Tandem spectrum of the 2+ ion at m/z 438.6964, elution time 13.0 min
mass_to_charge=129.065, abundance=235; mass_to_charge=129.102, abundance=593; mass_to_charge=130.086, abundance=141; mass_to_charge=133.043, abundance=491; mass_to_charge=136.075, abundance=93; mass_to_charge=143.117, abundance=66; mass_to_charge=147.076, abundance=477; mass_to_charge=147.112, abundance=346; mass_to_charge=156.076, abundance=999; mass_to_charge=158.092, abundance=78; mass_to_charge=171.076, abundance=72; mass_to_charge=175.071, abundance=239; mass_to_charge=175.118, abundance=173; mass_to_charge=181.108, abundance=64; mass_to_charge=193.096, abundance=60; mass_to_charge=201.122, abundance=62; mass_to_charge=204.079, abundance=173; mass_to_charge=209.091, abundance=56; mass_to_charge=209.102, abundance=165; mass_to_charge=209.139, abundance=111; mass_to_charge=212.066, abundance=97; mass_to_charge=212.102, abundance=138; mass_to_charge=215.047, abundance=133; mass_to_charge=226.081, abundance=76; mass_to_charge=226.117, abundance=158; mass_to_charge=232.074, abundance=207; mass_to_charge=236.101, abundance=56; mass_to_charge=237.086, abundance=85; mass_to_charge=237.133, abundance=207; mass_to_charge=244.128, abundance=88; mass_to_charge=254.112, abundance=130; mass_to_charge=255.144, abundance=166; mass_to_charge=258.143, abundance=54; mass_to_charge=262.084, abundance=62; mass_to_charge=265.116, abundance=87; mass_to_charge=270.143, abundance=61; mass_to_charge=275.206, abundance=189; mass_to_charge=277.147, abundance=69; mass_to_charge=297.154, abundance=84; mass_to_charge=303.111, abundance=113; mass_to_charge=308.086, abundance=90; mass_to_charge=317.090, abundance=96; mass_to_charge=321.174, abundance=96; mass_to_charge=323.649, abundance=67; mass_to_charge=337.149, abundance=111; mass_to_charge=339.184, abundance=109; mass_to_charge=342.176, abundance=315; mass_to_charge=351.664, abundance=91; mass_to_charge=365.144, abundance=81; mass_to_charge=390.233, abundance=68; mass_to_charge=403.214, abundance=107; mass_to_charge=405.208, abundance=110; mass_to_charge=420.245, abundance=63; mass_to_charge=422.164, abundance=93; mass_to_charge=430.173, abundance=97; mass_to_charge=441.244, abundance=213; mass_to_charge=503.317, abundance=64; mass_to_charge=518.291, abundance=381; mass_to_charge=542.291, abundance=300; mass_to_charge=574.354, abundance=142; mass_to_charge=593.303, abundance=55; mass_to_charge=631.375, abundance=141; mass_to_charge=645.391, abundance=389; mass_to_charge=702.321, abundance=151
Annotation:
156.076: y1
255.144: y2
342.176: y3
441.244: y4
542.291: y5
702.321: y6
351.664: y6++
175.071: b2
237.133: y2-H2O
317.090: b3-H2O
147.076: a2
133.043: imm(C(cam))
Likeliest peptide: SSC(cam)TVSVH
Probability correct: 99%
Mods: carbamidomethylation on C3
Precursor mass error: -2.8 ppm
Explained intensity: 36%
Bond coverage: 6 of 7
Protein: Titin (Ttn, A2ASS6)
Location: 7614-7621
Peptide ends: one end was not made by the enzyme
Stretches of unproven order: none

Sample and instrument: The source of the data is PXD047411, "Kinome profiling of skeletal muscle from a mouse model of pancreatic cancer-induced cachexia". This one is from Mus musculus. The sample: strain: C57BL/6J; material: quadriceps muscle; extract: multiplexed kinase inhibitor bead enrichment. Proteolytic enzyme: trypsin. Fragmentation was carried out by HCD, with Q Exactive HF as the instrument.